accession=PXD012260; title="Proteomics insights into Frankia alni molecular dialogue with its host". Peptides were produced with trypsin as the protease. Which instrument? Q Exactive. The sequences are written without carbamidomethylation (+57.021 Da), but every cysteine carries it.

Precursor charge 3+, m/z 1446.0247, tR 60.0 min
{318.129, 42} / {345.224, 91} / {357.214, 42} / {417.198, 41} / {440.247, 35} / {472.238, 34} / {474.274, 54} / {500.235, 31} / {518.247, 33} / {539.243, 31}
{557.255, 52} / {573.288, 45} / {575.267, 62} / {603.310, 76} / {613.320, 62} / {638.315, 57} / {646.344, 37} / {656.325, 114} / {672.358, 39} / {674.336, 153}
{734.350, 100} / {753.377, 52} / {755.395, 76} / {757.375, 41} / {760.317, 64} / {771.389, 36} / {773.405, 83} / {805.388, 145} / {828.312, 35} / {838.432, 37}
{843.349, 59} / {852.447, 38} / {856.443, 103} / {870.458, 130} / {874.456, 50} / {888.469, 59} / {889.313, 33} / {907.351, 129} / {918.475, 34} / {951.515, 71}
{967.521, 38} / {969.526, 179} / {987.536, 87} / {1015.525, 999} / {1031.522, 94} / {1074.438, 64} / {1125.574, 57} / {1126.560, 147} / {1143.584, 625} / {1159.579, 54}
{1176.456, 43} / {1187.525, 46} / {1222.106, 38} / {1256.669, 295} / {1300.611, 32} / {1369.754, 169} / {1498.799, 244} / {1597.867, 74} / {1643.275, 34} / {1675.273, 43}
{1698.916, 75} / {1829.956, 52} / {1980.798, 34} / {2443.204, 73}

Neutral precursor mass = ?
Mass (neutral) 4335.052 Da, computed as (m/z − 1.00728) × 3.

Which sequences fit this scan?
TTDVTGVVTLPEGTEM(+15.99)VM(+15.99)PGDNTEMTVELIQPIAMEEGLR (very high, 98%)

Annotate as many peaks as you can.
318.129 is b3 | 345.224 is y3 | 357.214 is VTGV internal | 417.198 is b4 | 500.235 is b5-H2O | 518.247 is b5 | 557.255 is b6-H2O | 575.267 is b6 | 603.310 is y5 | 646.344 is a7 | 656.325 is b7-H2O | 674.336 is b7 | 734.350 is y6 | 755.395 is b8-H2O | 773.405 is b8 | 805.388 is y7 | 856.443 is b9-H2O | 874.456 is b9 | 918.475 is y8 | 969.526 is b10-H2O | 987.536 is b10 | 1015.525 is y9 | 1125.574 is y10-H2O | 1126.560 is y10-NH3 | 1143.584 is y10 | 1222.106 is y22^2+ | 1256.669 is y11 | 1369.754 is y12 | 1498.799 is y13 | 1597.867 is y14 | 1643.275 is y30-CH4SO^2+ | 1675.273 is y30^2+ | 1698.916 is y15 | 1829.956 is y16 | 2443.204 is y22